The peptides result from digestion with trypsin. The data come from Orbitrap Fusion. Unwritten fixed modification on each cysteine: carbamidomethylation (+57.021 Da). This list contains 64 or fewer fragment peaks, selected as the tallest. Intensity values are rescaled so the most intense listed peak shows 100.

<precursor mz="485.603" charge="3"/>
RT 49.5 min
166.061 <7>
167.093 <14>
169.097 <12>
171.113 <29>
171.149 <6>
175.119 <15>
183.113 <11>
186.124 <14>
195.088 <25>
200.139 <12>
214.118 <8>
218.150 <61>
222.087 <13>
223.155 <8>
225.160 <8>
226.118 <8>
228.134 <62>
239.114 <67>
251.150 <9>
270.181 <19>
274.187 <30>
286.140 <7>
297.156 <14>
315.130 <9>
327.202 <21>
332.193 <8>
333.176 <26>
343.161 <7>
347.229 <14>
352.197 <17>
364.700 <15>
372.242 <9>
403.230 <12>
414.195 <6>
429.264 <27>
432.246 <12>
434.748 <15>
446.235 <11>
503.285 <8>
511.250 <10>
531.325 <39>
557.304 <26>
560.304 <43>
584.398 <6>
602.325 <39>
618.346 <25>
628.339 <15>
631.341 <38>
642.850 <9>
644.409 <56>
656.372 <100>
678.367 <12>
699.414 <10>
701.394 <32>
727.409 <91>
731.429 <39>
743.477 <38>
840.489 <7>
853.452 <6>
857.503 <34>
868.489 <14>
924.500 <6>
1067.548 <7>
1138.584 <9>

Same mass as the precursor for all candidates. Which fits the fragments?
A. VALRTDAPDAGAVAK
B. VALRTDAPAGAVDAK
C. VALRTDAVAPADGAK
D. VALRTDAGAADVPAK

B fits best.

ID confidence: confident
Fragment assignments: 218.150 y2+, 333.176 y3+, 167.093 y3++, 432.246 y4+, 503.285 y5+, 560.304 y6+, 631.341 y7+, 364.700 y8++, 642.850 y13++, 678.367 y14++, 171.113 b2+, 656.372 b6+, 727.409 b7+, 200.139 y2-H2O+, 699.414 a7+, 226.118 int(PAG), 286.140 int(AVD), 297.156 int(APAG), 343.161 int(GAVD), 511.250 int(PAGAVD)
Apparently also in the isolation window: INVIKEVR [z=2] - 175.119 y1+, 228.134 b2+, 274.187 y2+, 327.202 b3+, 403.230 y3+, 531.325 y4+, 644.409 y5+, 743.477 y6+